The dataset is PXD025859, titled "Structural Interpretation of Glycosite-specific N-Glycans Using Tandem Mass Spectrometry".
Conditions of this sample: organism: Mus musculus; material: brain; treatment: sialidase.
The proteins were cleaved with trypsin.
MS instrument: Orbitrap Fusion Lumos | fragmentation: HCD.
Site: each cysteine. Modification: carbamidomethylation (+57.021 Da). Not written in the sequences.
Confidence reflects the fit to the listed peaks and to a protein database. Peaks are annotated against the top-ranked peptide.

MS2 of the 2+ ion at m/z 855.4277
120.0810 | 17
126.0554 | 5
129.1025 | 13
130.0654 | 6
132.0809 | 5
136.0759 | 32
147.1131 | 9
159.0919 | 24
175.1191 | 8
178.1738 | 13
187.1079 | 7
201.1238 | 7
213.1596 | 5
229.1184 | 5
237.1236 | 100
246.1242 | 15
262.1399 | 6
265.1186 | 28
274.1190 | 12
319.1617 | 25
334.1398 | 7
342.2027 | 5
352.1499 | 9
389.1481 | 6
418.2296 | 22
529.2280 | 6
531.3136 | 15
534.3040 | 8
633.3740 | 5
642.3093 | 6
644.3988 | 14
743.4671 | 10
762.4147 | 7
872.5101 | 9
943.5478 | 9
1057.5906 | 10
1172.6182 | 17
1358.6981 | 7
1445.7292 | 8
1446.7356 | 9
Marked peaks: y_1 +K (147.1131), y_2 +N(deam) (262.1399), y_3 +G (319.1617), y_4 +V (418.2296), y_5 +L (531.3136), y_6 +I (644.3988), y_7 +V (743.4671), y_8 +Q(deam) (872.5101), y_9 +A (943.5478), y_10 +N (1057.5906), y_11 +D (1172.6182), y_12 +W (1358.6981), y_13 +S (1445.7292), b_2 +TY (265.1186), b_3 +S (352.1499), y_1-H2O (129.1025), b_3-H2O (334.1398), a_2 (237.1236), internal-Q(deam)V-CO (201.1238), internal-VI (213.1596), internal-Q(deam)V (229.1184), internal-SW-CO (246.1242), internal-SW (274.1190), internal-Q(deam)VI (342.2027), internal-SWD (389.1481), immonium Y (136.0759), immonium W (159.0919), y_13 iso1 (1446.7356)
Matches:
1. TYSWDNAQ(deam)VILVGN(deam)K [toss-up, 50%]
2. TYSWDNAQ(deam)VLLVGN(deam)K [toss-up, 50%]
Precursor neutral mass: 1708.841 Da